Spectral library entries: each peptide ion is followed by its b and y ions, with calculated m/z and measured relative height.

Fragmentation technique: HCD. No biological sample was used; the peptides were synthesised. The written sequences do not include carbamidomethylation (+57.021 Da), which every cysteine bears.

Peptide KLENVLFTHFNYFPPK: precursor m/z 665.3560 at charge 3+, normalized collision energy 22
147.113 8 = y1
242.186 13 = b2
244.166 35 = y2
341.218 100 = y3
371.229 9 = b3
473.274 3 = b8++
488.287 6 = y4
525.264 30 = y8++
541.803 45 = b9++
575.788 14 = y9++
584.340 10 = b5
615.338 27 = b10++
649.322 15 = y10++
651.350 18 = y5
672.359 17 = b11++
697.424 12 = b6
705.864 18 = y11++
753.891 42 = b12++
755.398 8 = y12++
765.393 22 = y6
812.420 19 = y13++
827.425 100 = b13++
844.493 11 = b7
875.951 22 = b14++
876.941 66 = y14++
912.461 29 = y7
924.478 5 = b15++
933.483 92 = y15++
945.540 17 = b8
1049.520 6 = y8
1150.568 4 = y9
1297.636 5 = y10

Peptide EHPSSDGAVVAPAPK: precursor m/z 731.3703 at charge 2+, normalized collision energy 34
147.113 5 = y1
244.166 57 = y2
267.109 100 = b2
315.203 5 = y3
364.162 4 = b3
412.255 43 = y4
483.293 28 = y5
582.361 13 = y6
598.320 13 = y13++
666.849 4 = y14++
681.429 7 = y7
781.311 6 = b8
809.488 12 = y9
880.380 9 = b9
924.515 6 = y10
979.448 5 = b10
1011.547 9 = y11
1050.485 5 = b11
1098.579 11 = y12
1195.632 67 = y13

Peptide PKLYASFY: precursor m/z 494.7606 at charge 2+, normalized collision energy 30
182.081 100 = y1
226.155 19 = b2
329.150 33 = y2
330.689 1 = b6++
339.239 8 = b3
404.224 2 = b7++
416.182 2 = y3
502.302 6 = b4
573.340 12 = b5
660.372 29 = b6
807.440 30 = b7
891.461 4 = y7

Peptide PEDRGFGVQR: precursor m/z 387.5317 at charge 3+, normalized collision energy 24
175.119 3 = y1
227.103 2 = b2
249.619 1 = b4++
303.178 4 = y2
351.664 1 = b6++
402.246 1 = y3
410.233 8 = y7++
459.267 6 = y4
467.746 31 = y8++
532.268 100 = y9++
663.357 2 = y6
759.342 2 = b7

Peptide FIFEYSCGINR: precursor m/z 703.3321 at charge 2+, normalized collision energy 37
175.119 15 = y1
261.160 43 = b2
289.162 8 = y2
402.246 3 = y3
408.228 5 = b3
459.267 15 = y4
537.271 2 = b4
619.298 19 = y5
706.330 51 = y6
869.393 79 = y7
998.436 44 = y8
1145.504 100 = y9
1258.589 4 = y10

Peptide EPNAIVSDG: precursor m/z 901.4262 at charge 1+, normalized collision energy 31
191.066 3 = y2
227.103 7 = b2
278.098 10 = y3
341.146 17 = b3
377.167 7 = y4
412.183 100 = b4
525.267 87 = b5
624.335 30 = b6
711.367 3 = b7

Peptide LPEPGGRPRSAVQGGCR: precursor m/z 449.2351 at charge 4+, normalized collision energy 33
175.119 4 = y1
211.144 1 = b2
449.193 3 = y4
449.249 3 = b13+++
485.585 100 = y14+++
528.599 18 = y15+++
544.275 5 = y10++
560.950 71 = y16+++
577.251 2 = y5
727.873 15 = y14++
792.395 1 = y15++

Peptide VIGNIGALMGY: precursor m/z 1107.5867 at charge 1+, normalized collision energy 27
213.160 21 = b2
239.103 7 = y2
270.181 7 = b3
370.143 40 = y3
384.224 95 = b4
483.227 21 = y4
497.308 81 = b5
554.264 5 = y5
554.330 19 = b6
611.286 31 = y6
625.367 100 = b7
724.370 40 = y7
738.451 86 = b8
838.413 7 = y8
869.491 55 = b9
895.434 19 = y9
926.513 19 = b10
1008.518 5 = y10

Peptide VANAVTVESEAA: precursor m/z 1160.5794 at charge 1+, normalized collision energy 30
161.092 6 = y2
171.113 10 = b2
285.156 62 = b3
356.193 100 = b4
455.261 47 = b5
556.309 36 = b6
655.377 23 = b7
784.420 16 = b8

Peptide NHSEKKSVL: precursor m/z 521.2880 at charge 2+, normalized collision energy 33
132.102 18 = y1
231.170 15 = y2
252.109 100 = b2
339.141 13 = b3
362.690 15 = b6++
406.206 12 = b7++
446.297 9 = y4
455.741 38 = b8++
464.267 38 = y8++
468.184 8 = b4
574.392 9 = y5
596.279 10 = b5
703.435 8 = y6
724.374 9 = b6
790.467 46 = y7
811.406 4 = b7
910.474 3 = b8

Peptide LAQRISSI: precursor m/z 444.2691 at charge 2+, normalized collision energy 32
132.102 21 = y1
185.128 20 = b2
219.134 19 = y2
235.148 2 = b4++
313.187 2 = b3
387.727 2 = y7++
469.288 19 = b4
575.351 15 = y5
582.372 8 = b5
669.404 22 = b6
703.410 85 = y6
756.436 26 = b7
774.447 100 = y7

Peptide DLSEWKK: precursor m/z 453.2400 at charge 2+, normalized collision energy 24
147.113 8 = y1
229.118 27 = b2
275.208 4 = y2
316.150 3 = b3
339.184 9 = y5++
395.727 24 = y6++
445.193 3 = b4
461.287 10 = y3
590.330 11 = y4
631.272 2 = b5
677.362 100 = y5

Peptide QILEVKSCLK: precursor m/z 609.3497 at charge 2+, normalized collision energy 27
147.113 14 = y1
242.150 33 = b2
355.234 10 = b3
432.236 5 = y7++
484.277 10 = b4
488.778 33 = y8++
507.260 29 = y4
545.320 10 = y9++
635.354 33 = y5
734.423 38 = y6
863.466 38 = y7
976.550 100 = y8
1071.587 5 = b9